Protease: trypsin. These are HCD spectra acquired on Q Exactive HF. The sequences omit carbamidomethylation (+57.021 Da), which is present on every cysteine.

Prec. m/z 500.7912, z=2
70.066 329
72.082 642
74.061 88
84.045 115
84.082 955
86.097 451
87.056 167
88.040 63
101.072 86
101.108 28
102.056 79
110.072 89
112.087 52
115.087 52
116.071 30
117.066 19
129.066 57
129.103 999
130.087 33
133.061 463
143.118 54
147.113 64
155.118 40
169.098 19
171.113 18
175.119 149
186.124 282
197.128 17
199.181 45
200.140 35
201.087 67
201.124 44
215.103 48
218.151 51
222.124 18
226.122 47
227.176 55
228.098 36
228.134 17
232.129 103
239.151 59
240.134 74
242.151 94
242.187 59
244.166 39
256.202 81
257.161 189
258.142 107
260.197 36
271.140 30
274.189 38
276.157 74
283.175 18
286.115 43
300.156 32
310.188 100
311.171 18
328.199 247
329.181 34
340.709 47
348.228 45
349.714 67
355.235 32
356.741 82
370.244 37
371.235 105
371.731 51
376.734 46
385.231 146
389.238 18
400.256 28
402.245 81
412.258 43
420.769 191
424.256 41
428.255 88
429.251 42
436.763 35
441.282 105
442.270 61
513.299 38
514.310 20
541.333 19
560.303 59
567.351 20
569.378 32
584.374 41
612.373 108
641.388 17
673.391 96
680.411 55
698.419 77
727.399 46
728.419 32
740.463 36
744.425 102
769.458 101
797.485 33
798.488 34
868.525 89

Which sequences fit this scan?
AGKALKEAVN
Conf.: 99%

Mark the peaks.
[(84.08, "imm K-NH3"), (72.08, "imm V"), (133.06, "y1"), (86.10, "imm L/I"), (328.20, "b4"), (257.16, "b3"), (87.06, "imm N"), (385.23, "b8(2+)"), (84.05, "imm E-H2O"), (441.28, "b5"), (232.13, "y2"), (744.43, "y7"), (769.46, "b8"), (310.19, "b4-H2O"), (673.39, "y6"), (868.53, "b9"), (428.26, "y8-NH3(2+)"), (101.07, "a2"), (102.06, "imm E"), (698.42, "b7"), (240.13, "b3-NH3"), (349.71, "b7(2+)"), (442.27, "internal-ALKE"), (239.15, "b3-H2O"), (560.30, "y5"), (129.07, "b2"), (680.41, "b7-H2O"), (215.10, "y2-NH3"), (340.71, "b7-H2O(2+)"), (727.40, "y7-NH3"), (424.26, "b5-NH3"), (370.24, "internal-GKAL"), (436.76, "y8(2+)"), (329.18, "internal-KEA"), (300.16, "internal-EAV"), (569.38, "b6"), (101.11, "imm K"), (311.17, "b4-NH3")]